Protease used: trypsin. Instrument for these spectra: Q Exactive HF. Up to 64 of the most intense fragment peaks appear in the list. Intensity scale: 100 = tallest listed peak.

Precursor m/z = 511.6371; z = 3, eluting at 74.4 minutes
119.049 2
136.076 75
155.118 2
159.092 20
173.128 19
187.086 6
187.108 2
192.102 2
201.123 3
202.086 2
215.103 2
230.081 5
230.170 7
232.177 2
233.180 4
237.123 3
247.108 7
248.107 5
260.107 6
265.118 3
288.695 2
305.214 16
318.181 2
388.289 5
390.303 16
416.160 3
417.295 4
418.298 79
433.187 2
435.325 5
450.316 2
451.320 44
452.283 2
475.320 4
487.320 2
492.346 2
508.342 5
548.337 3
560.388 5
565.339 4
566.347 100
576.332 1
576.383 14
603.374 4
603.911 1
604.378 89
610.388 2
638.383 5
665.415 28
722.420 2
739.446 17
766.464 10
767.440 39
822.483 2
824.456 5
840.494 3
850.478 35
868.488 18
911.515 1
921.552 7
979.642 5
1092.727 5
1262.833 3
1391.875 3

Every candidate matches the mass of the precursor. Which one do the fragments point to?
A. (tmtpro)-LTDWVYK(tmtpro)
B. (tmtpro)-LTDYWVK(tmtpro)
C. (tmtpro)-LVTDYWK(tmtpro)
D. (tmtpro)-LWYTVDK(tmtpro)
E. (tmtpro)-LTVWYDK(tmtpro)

D
Totals of matched b and y ions: 2 for A, 2 for B, 2 for C, 8 for D and 3 for E.

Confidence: confident
Annotated peaks: 136.076 is immonium Y | 159.092 is immonium W | 173.128 is internal TV-CO | 187.108 is internal VD-CO | 201.123 is internal TV | 215.103 is internal VD | 237.123 is internal YT-CO | 247.108 is internal YT-H2O | 265.118 is internal YT | 305.214 is cleaved tag | 390.303 is a1 | 418.298 is b1 | 451.320 is y1 | 548.337 is y2-H2O | 566.347 is y2 | 576.383 is a2 | 604.378 is b2 | 665.415 is y3 | 739.446 is a3 | 766.464 is y4 | 767.440 is b3 | 840.494 is a4 | 850.478 is b4-H2O | 868.488 is b4 | 911.515 is y5-H2O